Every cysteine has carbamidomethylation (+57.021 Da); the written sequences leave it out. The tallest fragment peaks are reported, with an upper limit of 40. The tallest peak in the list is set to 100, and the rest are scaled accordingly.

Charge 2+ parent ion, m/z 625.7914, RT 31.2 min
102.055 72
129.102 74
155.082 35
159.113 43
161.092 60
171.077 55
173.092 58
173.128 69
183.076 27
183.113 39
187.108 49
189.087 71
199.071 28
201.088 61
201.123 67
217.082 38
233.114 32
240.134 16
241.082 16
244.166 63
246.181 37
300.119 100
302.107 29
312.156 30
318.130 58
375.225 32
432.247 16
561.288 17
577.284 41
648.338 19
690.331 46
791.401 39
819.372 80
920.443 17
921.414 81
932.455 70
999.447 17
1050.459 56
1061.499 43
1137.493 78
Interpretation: LSETNESDEKV
Match probability: 0.98
Mods: none | Elemental formula: C50H83N13O24 | Mass error: +0.7 ppm | Intensity explained: 32% | Bond coverage: 6 of 10 | Measured neutral mass: 1249.568 Da | Order taken from the database: T4-E6, S7-D8, K10-V11
Identified fragments: 921.414 y8; 1137.493 y10; 102.055 imm. E; 173.128 a2; 201.123 b2; 1050.459 y9; 577.284 y5; 183.113 b2-H2O; 246.181 y2; 375.225 y3; 312.156 b3-H2O
Further peaks fit a co-eluting peptide: TSEIEEESTPK/2 at m/z 625.29, with 189.087 b2; 244.166 y2; 318.130 b3; 432.247 y4; 561.288 y5; 690.331 y6; 819.372 y7; 932.455 y8; 1061.499 y9

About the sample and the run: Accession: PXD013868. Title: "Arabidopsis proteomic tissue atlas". Sample from Arabidopsis thaliana. The protein sample was treated with trypsin for digestion. Instrument: Q Exactive HF (fragmentation by HCD).